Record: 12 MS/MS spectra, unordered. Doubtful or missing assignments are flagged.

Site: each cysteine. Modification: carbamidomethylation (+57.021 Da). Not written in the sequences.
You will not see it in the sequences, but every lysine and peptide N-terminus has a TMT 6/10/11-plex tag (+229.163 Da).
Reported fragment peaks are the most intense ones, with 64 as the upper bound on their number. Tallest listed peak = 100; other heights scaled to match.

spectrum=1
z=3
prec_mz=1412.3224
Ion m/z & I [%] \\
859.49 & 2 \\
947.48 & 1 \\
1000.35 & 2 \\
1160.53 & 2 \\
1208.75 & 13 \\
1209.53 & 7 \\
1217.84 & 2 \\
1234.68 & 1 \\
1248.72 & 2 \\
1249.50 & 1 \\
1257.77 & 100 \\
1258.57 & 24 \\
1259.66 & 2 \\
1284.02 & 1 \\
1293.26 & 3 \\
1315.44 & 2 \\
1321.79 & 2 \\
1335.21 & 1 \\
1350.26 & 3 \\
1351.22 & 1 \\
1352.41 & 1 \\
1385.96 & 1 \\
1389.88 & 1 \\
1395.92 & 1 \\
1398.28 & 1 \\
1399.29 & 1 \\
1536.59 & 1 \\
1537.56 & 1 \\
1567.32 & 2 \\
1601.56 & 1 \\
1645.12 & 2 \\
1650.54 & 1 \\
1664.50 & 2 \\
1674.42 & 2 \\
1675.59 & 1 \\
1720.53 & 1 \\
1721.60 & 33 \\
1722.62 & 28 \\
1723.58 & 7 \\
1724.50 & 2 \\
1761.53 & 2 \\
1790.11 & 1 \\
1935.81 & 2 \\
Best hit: unknown
Measured neutral mass: 4233.945 Da

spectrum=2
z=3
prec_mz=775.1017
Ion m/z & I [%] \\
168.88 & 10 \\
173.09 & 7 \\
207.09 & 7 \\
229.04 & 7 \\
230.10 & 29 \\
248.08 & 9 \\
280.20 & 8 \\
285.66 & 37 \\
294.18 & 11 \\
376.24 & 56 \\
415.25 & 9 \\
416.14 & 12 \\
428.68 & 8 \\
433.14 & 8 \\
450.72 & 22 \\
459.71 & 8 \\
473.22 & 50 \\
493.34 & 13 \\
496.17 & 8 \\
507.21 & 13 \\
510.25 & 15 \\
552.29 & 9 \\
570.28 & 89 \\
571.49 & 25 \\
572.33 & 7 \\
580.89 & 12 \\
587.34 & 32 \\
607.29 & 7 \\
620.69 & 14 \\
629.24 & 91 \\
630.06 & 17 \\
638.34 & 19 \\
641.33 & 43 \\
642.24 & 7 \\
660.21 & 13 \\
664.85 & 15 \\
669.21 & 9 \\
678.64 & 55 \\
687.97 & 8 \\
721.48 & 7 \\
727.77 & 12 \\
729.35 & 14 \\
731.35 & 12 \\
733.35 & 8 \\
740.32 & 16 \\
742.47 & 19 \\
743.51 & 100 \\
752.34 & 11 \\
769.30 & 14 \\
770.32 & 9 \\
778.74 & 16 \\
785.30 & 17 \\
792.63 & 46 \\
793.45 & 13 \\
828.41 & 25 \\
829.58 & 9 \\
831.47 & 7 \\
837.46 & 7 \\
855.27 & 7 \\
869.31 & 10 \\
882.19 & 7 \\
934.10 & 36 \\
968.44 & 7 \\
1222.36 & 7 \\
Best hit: KPFS(ph)IEDVEVAPPK - 99%
Monoisotopic mass: 2322.2845 Da | Measured neutral mass: 2322.283 Da
Matched peaks: 285.66 y3++; 294.18 b1++; 376.24 y1; 416.14 b3++; 450.72 b4-H3PO4++; 473.22 y2; 507.21 b5-H3PO4++; 552.29 y3-H2O; 570.28 y3; 587.34 b1; 607.29 y9++; 620.69 b6++; 629.24 b7-H3PO4++; 641.33 y4; 642.24 y4 iso1; 678.64 b7++ or b8-H3PO4++; 727.77 b8++; 740.32 y5; 742.47 precursor-H3PO4+++; 743.51 b9-H3PO4++; 769.30 precursor-H2O+++; 792.63 b9++; 828.41 b11-H3PO4++; 831.47 b3; 869.31 y13++ or y6; 968.44 y7

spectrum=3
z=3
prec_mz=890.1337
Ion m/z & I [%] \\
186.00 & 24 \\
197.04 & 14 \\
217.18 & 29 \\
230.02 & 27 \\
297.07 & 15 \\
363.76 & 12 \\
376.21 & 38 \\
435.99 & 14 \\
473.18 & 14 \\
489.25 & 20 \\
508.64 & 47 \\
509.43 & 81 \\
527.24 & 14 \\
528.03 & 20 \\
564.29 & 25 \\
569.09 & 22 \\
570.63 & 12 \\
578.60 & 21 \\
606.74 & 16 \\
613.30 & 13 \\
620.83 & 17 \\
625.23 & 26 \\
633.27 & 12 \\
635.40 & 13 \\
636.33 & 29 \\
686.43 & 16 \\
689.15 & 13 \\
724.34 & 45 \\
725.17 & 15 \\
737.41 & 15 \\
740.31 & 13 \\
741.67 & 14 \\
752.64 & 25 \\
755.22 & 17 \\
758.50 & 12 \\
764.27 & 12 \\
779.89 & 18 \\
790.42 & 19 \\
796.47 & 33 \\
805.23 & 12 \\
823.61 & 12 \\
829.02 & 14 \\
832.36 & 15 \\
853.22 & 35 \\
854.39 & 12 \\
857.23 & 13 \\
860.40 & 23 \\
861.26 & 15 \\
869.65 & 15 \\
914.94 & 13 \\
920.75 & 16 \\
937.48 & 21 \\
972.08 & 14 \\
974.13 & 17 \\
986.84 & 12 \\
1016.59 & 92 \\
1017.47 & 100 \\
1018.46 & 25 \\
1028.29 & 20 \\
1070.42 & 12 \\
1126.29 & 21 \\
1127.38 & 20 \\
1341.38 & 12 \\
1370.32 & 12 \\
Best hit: unidentified
Measured neutral mass: 2667.379 Da

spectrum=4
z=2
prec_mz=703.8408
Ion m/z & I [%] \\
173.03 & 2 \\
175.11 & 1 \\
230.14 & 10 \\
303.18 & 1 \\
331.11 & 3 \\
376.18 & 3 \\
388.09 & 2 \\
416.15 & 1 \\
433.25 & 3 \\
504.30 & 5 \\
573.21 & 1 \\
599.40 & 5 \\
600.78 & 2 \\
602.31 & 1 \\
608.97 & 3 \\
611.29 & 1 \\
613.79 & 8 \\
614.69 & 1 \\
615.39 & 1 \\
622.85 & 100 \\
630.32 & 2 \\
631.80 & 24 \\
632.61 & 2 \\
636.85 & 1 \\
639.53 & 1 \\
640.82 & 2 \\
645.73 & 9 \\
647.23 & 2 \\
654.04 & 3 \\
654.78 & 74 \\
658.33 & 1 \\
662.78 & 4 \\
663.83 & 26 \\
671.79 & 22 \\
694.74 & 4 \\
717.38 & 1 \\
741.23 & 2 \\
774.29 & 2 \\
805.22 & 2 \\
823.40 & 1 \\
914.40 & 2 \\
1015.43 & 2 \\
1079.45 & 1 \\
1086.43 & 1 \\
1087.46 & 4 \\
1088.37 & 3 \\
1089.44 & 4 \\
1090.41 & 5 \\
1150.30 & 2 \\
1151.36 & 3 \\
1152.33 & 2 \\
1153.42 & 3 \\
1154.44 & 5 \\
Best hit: TGM(ox)GSGS(ph)AGK - 65%; else TGM(ox)GS(ph)GSAGK - 30%
Positional isomers that this scan does not fully resolve.
Measured neutral mass: 1405.667 Da
Matched peaks (top candidate): 331.11 b1; 376.18 y1; 433.25 y2; 504.30 y3; 630.32 y5-H3PO4; 654.78 precursor-H3PO4++; 694.74 precursor-H2O++; 717.38 y6-H3PO4; 774.29 y7-H3PO4; 805.22 b7-H3PO4

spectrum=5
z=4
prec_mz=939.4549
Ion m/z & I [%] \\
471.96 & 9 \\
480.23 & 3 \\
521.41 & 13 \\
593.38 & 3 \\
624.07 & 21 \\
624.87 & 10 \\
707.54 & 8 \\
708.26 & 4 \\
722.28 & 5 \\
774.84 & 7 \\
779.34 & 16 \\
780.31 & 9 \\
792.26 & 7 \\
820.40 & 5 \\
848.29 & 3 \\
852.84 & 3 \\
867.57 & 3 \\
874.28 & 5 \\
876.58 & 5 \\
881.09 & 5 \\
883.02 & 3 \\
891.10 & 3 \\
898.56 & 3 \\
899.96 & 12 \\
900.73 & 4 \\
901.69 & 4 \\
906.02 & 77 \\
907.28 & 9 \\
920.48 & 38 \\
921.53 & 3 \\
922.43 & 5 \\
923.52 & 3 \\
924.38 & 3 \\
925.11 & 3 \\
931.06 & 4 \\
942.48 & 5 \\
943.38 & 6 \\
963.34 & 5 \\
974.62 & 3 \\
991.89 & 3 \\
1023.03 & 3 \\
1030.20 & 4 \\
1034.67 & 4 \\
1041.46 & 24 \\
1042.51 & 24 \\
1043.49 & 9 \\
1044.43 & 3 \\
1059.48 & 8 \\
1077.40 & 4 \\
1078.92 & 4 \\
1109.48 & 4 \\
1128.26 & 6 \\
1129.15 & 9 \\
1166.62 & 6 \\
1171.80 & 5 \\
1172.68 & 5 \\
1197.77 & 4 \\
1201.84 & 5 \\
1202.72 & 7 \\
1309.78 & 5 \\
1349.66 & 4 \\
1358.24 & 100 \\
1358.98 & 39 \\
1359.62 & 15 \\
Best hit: unassigned
Measured neutral mass: 3753.790 Da

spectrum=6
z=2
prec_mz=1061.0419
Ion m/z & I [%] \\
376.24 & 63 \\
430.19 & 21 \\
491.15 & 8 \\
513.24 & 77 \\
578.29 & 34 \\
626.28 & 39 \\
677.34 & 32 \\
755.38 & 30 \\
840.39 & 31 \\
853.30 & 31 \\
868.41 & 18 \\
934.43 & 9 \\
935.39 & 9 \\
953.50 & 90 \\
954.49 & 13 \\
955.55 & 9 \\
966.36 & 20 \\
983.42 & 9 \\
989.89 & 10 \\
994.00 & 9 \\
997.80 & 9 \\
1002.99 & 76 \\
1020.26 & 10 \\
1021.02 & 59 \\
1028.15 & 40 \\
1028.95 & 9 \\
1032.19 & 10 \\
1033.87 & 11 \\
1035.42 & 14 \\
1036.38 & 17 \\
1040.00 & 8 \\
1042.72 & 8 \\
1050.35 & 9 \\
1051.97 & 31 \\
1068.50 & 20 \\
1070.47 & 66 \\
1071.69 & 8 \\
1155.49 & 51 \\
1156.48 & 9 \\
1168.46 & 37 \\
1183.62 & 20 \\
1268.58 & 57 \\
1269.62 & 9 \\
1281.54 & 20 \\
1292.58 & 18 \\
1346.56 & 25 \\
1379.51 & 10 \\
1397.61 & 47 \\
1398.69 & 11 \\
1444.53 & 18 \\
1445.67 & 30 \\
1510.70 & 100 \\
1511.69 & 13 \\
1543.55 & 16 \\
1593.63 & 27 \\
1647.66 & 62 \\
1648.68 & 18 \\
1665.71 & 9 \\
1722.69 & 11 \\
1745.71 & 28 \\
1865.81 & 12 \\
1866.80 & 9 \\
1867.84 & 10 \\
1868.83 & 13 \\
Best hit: AET(ph)LELSDLYVSDK - 99%
Monoisotopic mass: 2120.0696 Da | Measured neutral mass: 2120.069 Da
Matched peaks: 376.24 y1; 430.19 b2; 491.15 y2; 513.24 b3-H3PO4; 578.29 y3; 626.28 b4-H3PO4; 677.34 y4; 755.38 b5-H3PO4; 840.39 y5; 853.30 b5; 868.41 b6-H3PO4; 953.50 y6; 954.49 y6 iso1; 966.36 b6; 1035.42 b7-H2O; 1051.97 precursor-H2O++; 1068.50 y7; 1070.47 b8-H3PO4; 1155.49 y8; 1156.48 y8 iso1; 1168.46 b8; 1183.62 b9-H3PO4; 1268.58 y9; 1269.62 y9 iso1; 1281.54 b9; 1346.56 b10-H3PO4; 1397.61 y10; 1398.69 y10 iso1; 1444.53 b10; 1445.67 b11-H3PO4; 1510.70 y11; 1511.69 y11 iso1; 1543.55 b11; 1647.66 b13-H3PO4; 1648.68 b13-H3PO4 iso1; 1722.69 y13-H3PO4; 1745.71 b13

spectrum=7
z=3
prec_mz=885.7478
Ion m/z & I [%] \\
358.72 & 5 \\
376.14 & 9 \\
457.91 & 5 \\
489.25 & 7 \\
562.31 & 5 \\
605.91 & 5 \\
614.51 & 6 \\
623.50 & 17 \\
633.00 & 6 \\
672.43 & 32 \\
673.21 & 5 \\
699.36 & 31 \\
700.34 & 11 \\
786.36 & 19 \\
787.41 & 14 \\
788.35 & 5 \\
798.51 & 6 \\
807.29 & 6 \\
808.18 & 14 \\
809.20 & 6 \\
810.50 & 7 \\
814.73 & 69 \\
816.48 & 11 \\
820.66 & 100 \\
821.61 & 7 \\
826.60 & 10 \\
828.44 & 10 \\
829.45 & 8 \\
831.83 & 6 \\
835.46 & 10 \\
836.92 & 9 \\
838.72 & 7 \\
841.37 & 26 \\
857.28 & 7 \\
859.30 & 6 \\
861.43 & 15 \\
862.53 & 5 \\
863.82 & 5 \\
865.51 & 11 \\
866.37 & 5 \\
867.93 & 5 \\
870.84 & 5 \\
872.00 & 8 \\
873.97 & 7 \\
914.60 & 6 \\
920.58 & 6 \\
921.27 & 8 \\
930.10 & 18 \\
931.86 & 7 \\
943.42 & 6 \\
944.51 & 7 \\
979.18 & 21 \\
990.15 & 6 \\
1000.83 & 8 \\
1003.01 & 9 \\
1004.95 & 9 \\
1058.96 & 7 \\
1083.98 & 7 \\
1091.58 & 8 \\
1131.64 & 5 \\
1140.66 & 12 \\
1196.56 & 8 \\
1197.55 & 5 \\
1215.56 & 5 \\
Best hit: KES(ph)ESEDSS(ph)DDEPLIK - 40%; else KES(ph)ESEDS(ph)SDDEPLIK - 25%; else KESES(ph)EDSS(ph)DDEPLIK - 20%; else KESES(ph)EDS(ph)SDDEPLIK - 10%
Positional isomers that this scan does not fully resolve.
Measured neutral mass: 2654.222 Da
Matched peaks (top candidate): 376.14 y1; 457.91 b4-H3PO4++; 489.25 y2; 623.50 b7-H3PO4++; 672.43 b7++; 699.36 y4; 700.34 y4 iso1; 808.18 b10-H3PO4++; 810.50 y5-H2O; 828.44 y5; 865.51 b11-H3PO4++; 921.27 y14-H3PO4++; 930.10 b12-H3PO4++; 943.42 y6; 979.18 b12++; 1083.98 b14++; 1091.58 b15-H3PO4++; 1140.66 b15++

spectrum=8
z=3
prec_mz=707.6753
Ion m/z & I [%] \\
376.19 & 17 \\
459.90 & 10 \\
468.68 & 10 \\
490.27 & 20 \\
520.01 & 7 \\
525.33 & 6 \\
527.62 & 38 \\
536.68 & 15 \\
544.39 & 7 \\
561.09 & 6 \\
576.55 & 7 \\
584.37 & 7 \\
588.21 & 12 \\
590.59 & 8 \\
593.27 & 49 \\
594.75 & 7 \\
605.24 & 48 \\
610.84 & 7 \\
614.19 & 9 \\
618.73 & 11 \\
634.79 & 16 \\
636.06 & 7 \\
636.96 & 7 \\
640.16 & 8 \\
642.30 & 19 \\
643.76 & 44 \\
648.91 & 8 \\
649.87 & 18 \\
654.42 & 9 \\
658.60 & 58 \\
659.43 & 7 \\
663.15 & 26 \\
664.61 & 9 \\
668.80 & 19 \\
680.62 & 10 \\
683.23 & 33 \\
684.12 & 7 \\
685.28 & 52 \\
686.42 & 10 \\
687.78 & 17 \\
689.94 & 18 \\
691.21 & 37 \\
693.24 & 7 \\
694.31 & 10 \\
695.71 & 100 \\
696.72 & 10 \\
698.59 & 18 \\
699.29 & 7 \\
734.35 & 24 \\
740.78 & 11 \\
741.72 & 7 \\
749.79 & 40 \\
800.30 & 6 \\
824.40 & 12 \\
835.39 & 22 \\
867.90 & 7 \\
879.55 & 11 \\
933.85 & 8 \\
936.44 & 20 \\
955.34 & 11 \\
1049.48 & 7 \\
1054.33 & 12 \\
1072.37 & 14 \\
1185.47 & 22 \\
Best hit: SNSNS(ph)SSVITTEDNK - 35%; else SNS(ph)NSSSVITTEDNK - 30%; else SNSNSS(ph)SVITTEDNK - 20%; else S(ph)NSNSSSVITTEDNK - 10%
Positional isomers that this scan does not fully resolve.
Measured neutral mass: 2120.004 Da
Matched peaks (top candidate): 376.19 y1; 468.68 y6++; 490.27 y2; 525.33 y7++; 527.62 b8-H2O++; 536.68 b8++; 544.39 b9-H3PO4++; 584.37 b9-H2O++; 593.27 b9++; 594.75 b10-H3PO4++; 605.24 y3; 614.19 b4-H2O; 618.73 y9++; 634.79 b10-H2O++; 643.76 b10++; 685.28 b11-H2O++; 694.31 b11++; 734.35 y4; 749.79 b12-H2O++; 824.40 b14-H3PO4++; 835.39 y5; 936.44 y6; 955.34 b7-H2O; 1049.48 y7; 1072.37 b8; 1185.47 b9

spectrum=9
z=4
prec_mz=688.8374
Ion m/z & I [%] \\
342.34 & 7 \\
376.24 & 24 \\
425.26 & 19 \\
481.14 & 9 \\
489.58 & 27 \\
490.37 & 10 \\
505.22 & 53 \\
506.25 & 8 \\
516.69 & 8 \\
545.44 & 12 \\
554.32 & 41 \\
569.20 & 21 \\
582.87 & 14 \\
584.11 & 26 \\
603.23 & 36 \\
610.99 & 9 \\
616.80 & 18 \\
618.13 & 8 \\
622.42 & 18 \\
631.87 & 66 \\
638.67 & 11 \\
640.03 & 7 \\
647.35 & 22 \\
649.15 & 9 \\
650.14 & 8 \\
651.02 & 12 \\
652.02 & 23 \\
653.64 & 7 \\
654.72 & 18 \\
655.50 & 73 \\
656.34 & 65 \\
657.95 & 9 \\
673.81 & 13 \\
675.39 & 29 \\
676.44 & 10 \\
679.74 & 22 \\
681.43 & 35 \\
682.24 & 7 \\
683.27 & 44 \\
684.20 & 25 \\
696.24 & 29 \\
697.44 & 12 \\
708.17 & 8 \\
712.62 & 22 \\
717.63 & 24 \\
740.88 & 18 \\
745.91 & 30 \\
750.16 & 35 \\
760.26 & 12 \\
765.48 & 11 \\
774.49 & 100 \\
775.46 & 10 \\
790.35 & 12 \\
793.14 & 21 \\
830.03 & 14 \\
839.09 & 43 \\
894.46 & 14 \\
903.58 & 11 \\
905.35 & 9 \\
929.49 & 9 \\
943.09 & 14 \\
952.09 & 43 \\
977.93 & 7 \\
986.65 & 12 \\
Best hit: HSDNPS(ph)EEGEVKDDGLEK - 98%
Monoisotopic mass: 2751.3209 Da | Measured neutral mass: 2751.320 Da
Matched peaks: 342.34 b4++; 376.24 y1; 425.26 b6-H3PO4++; 505.22 y2; 506.25 y2 iso1; 554.32 b8-H3PO4++; 569.20 b3; 582.87 b9-H3PO4++; 603.23 b8++; 618.13 y3; 631.87 b9++; 647.35 b10-H3PO4++; 675.39 y4; 676.44 y4 iso1; 681.43 y8++; 683.27 b4; 684.20 b4 iso1; 745.91 b11++ or y9++; 750.16 b16+++; 774.49 y10++; 790.35 y5; 839.09 y11++; 903.58 y12++; 905.35 y6; 977.93 y13-H2O++

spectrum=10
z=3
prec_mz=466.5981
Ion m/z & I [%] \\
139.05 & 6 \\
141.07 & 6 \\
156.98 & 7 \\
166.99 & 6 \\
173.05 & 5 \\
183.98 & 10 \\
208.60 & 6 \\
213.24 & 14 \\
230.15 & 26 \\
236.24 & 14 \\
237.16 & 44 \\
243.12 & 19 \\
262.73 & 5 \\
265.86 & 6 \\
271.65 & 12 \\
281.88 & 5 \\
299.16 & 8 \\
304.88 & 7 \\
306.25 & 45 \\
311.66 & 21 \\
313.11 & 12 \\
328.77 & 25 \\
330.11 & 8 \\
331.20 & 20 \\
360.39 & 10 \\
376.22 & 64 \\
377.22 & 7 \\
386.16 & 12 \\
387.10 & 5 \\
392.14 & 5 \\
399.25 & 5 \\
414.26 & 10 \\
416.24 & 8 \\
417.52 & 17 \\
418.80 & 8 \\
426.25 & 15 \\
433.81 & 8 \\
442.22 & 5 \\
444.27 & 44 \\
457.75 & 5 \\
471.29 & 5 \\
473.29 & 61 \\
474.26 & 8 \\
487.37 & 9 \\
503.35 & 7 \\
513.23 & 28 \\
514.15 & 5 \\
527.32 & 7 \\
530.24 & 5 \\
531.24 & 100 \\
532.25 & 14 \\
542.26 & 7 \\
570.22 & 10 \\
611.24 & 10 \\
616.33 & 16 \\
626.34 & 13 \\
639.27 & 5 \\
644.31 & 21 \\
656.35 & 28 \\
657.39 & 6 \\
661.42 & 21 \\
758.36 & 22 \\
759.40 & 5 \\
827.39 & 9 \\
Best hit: TISINS(ph)PK - 99%
Monoisotopic mass: 1396.7733 Da | Measured neutral mass: 1396.772 Da
Matched peaks: 237.16 y2++; 271.65 y3-H3PO4++; 328.77 y4-H3PO4++; 331.20 b1; 376.22 y1; 377.22 y1 iso1; 414.26 b6-H3PO4++; 416.24 a2; 426.25 b2-H2O; 444.27 b2; 473.29 y2; 474.26 y2 iso1; 513.23 b3-H2O; 514.15 b3-H2O iso1; 531.24 b3; 532.25 b3 iso1; 542.26 y3-H3PO4; 626.34 b4-H2O; 644.31 b4; 656.35 y4-H3PO4; 657.39 y4-H3PO4 iso1; 758.36 b5; 759.40 b5 iso1; 827.39 b6-H3PO4

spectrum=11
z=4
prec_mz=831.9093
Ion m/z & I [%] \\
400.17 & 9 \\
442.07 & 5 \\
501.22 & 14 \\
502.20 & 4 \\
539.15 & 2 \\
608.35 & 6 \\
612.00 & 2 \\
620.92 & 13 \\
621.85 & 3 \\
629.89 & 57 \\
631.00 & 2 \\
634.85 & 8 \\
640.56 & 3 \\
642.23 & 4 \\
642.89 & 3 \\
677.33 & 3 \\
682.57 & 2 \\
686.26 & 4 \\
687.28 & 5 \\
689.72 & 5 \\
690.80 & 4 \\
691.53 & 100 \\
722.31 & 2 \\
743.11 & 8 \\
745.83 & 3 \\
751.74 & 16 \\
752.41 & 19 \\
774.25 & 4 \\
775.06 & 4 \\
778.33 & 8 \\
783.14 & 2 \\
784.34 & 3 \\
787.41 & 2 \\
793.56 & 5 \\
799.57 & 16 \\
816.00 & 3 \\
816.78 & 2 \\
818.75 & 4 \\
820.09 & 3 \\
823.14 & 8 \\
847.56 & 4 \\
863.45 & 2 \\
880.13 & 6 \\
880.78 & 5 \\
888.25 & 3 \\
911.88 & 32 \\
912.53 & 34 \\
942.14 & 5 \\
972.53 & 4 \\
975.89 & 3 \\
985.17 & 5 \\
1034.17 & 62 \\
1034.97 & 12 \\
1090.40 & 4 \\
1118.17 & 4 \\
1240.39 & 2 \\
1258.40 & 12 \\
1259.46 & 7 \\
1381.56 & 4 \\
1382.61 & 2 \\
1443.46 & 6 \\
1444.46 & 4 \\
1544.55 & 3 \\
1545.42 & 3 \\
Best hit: SKS(ph)EANLIPSQEPFPASDNSGETPQR - 70%; else S(ph)KSEANLIPSQEPFPASDNSGETPQR - 30%
Positional isomers that this scan does not fully resolve.
Measured neutral mass: 3323.608 Da
Matched peaks (top candidate): 400.17 y3; 501.22 y4; 620.92 y12-H2O++; 629.89 y12++; 634.85 b7++; 687.28 y6; 691.53 b8++; 751.74 y14++; 774.25 y7; 911.88 b12++ or b13-H3PO4++; 972.53 y18++; 985.17 b14-H3PO4++; 1034.17 b14++; 1090.40 y10; 1118.17 b16++; 1258.40 y12; 1259.46 y12 iso1

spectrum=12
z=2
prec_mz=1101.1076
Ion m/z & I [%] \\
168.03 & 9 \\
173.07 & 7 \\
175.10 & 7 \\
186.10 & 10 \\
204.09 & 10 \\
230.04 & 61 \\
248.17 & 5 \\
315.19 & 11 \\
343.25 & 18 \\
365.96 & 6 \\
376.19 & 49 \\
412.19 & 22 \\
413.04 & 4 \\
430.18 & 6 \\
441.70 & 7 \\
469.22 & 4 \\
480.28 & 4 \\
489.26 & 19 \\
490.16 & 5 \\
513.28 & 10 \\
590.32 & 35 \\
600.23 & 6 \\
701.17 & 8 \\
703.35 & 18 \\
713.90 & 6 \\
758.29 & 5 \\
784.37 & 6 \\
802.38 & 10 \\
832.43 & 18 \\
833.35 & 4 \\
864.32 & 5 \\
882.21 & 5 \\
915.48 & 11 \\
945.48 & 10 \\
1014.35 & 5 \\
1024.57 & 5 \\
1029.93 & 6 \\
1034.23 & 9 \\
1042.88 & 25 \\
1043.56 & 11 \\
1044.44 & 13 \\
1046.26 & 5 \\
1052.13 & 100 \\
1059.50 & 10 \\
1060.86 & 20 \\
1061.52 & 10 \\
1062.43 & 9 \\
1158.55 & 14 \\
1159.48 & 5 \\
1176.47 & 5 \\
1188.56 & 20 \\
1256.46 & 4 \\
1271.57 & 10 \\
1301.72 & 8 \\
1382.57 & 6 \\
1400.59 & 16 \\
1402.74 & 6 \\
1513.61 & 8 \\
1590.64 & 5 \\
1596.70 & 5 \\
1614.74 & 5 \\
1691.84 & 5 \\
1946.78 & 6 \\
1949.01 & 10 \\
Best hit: LSTS(ph)TTIENIEITIK - 35%; else LS(ph)TSTTIENIEITIK - 30%; else LST(ph)STTIENIEITIK - 25%; else LSTST(ph)TIENIEITIK - 5%
Positional isomers that this scan does not fully resolve.
Measured neutral mass: 2200.201 Da
Matched peaks (top candidate): 315.19 a1; 343.25 b1; 376.19 y1; 412.19 b2-H2O; 413.04 b2-H2O iso1; 430.18 b2; 489.26 y2; 490.16 y2 iso1; 513.28 b3-H2O; 590.32 y3; 600.23 b4-H3PO4; 701.17 b5-H3PO4; 703.35 y4; 802.38 b6-H3PO4; 832.43 y5; 833.35 y5 iso1; 882.21 b6-H2O; 915.48 b7-H3PO4; 945.48 y6; 1044.44 b8-H3PO4; 1052.13 precursor-H3PO4++; 1059.50 y7; 1158.55 b9-H3PO4; 1159.48 b9-H3PO4 iso1; 1188.56 y8; 1256.46 b9; 1271.57 b10-H3PO4; 1301.72 y9; 1400.59 b11-H3PO4; 1402.74 y10; 1513.61 b12-H3PO4; 1614.74 b13-H3PO4

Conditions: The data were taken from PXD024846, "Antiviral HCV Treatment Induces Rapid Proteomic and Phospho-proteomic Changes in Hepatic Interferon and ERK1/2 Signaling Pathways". In terms of species, the sample is from Homo sapiens. For these measurements the instrument was Orbitrap Fusion. Fragment tolerance: 0.5 m/z.